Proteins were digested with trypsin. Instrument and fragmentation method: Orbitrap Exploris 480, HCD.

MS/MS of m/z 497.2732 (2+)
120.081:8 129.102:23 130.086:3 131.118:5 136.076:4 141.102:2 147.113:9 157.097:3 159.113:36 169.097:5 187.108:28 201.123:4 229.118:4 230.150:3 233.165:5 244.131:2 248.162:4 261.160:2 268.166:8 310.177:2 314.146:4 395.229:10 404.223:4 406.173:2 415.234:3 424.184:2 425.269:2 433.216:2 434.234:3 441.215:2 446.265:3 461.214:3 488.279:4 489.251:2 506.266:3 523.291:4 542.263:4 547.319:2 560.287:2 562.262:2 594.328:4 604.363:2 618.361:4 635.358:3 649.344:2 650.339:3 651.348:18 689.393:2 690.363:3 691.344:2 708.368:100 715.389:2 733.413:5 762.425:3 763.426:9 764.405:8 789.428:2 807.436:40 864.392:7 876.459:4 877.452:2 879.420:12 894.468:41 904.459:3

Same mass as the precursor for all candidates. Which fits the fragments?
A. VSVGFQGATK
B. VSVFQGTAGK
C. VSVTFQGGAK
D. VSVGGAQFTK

Selected: D, VSVGGAQFTK. Matching the b and y ions to the spectrum gives 8 for A, 6 for B, 6 for C and 11 for D.

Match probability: 99%
Annotation: 120.081 (Imm-F), 129.102 (y1-H2O), 130.086 (y1-NH3), 147.113 (y1), 157.097 (int(VG)), 159.113 (a2), 169.097 (b2-H2O), 187.108 (b2), 230.150 (y2-H2O), 244.131 (int(SVG)), 248.162 (y2), 268.166 (b3-H2O), 314.146 (int(GGAQ)), 395.229 (y3), 404.223 (y8^2), 506.266 (y4-NH3), 523.291 (y4), 594.328 (y5), 651.348 (y6), 690.363 (y7-H2O), 691.344 (y7-NH3), 708.368 (y7), 789.428 (y8-H2O), 807.436 (y8), 876.459 (y9-H2O), 894.468 (y9)